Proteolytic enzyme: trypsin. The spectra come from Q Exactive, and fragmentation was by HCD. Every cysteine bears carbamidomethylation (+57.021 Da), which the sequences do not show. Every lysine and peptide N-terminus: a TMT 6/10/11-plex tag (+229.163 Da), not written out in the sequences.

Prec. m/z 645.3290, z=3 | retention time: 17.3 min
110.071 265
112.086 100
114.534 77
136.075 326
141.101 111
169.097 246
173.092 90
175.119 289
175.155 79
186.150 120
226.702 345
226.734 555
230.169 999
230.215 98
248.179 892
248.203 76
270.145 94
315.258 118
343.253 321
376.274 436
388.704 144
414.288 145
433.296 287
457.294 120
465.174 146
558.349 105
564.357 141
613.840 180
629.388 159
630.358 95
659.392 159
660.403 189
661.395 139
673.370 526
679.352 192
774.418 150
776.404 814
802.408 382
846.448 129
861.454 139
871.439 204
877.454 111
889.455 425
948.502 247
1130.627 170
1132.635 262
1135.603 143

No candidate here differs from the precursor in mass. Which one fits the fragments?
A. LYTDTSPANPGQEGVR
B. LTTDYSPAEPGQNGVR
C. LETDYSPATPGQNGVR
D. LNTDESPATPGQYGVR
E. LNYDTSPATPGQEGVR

Final answer: D, LNTDESPATPGQYGVR.

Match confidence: 99%
Assignments: 112.09 -> immonium R-NH3; 136.08 -> immonium Y; 175.12 -> y1; 230.17 -> whole tag; 270.15 -> int. PAT; 315.26 -> a1; 343.25 -> b1; 388.70 -> y7^2; 457.29 -> b2; 558.35 -> b3; 673.37 -> b4; 679.35 -> y6; 774.42 -> a5; 776.40 -> y7; 802.41 -> b5; 861.45 -> a6; 871.44 -> b6-H2O; 877.45 -> y8; 889.46 -> b6; 948.50 -> y9